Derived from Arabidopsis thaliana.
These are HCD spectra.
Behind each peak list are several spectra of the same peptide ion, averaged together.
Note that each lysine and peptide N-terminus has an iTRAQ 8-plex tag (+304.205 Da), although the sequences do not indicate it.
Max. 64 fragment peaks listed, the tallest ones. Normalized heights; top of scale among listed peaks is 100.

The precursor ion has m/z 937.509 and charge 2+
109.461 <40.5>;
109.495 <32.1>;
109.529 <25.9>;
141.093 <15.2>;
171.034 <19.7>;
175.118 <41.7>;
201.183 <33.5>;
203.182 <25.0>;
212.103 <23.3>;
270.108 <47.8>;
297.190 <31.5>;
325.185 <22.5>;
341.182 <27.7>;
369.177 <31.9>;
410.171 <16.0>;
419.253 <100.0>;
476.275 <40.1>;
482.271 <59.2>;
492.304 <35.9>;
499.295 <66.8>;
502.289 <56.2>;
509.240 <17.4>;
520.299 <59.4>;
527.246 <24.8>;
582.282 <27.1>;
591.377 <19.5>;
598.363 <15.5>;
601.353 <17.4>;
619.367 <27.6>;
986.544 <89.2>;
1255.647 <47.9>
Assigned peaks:
419.253	b1
986.544	y10
499.295	y5
520.299	b2
482.271	y5-17
502.289	b2-18
1255.647	y13
270.108	internal PGD
175.118	y1
492.304	a2
369.177	internal VPGD
619.367	b3
527.246	internal PGDVSA
212.103	internal PGG
325.185	internal PGGI
591.377	a3
601.353	b3-18
598.363	y6
Call: NTVPGDVSAMVPGGIR (prob. 90%)
Mods: only the fixed ones | Formula: C73[13C]7H136N23[15N]O25S | Calculated monoisotopic mass: 1873.0034 Da | Matched intensity: 69% | Cleavages seen: 7 of 15